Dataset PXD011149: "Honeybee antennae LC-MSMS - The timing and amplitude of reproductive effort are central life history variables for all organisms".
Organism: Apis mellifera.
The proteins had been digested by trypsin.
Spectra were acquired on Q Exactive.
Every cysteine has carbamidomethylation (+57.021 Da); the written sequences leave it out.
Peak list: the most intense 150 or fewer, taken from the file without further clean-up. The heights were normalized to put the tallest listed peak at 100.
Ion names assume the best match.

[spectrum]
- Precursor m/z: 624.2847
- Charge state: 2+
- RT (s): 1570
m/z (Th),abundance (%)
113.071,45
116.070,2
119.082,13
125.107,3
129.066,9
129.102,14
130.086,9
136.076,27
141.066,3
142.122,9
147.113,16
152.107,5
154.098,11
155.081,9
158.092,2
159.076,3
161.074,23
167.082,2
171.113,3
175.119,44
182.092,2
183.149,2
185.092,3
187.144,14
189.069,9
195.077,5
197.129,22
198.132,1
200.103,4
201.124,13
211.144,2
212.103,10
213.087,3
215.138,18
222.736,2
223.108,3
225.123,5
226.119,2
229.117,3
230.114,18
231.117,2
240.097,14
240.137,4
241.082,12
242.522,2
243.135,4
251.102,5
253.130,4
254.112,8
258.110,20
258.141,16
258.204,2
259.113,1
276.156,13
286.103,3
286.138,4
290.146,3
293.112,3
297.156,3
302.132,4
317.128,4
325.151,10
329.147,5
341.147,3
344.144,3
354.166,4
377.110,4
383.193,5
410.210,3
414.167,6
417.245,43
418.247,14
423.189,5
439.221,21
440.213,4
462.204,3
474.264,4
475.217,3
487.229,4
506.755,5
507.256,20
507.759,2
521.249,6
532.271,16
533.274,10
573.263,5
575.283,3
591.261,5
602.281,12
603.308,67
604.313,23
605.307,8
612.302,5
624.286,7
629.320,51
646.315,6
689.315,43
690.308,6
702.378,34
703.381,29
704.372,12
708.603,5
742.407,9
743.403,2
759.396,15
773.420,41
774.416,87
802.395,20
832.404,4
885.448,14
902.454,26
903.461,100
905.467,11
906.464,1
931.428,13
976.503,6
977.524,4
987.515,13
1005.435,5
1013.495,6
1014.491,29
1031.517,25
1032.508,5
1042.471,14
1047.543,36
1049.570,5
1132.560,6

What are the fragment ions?
147.113 (y1), 276.156 (y2), 439.221 (y3), 602.281 (y4), 689.315 (y5), 802.395 (y6), 931.428 (y7), 189.069 (b2), 317.128 (b3), 129.102 (y1-H2O), 130.086 (y1-NH3), 258.141 (y2-H2O), 1042.471 (y8-NH3), 521.249 (y8-H2O 2+), 161.074 (a2), 624.286 (p 2+), 136.076 (immonium Y)

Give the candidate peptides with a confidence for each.
GMQEISYYEK
P(correct): 99%
Further peaks fit a co-eluting peptide: LTQEAVADLER, charge 2, m/z 622.83; its peaks: 175.119 (y1), 215.138 (b2), 417.245 (y3), 532.271 (y4), 603.308 (y5), 702.378 (y6), 773.420 (y7), 902.454 (y8)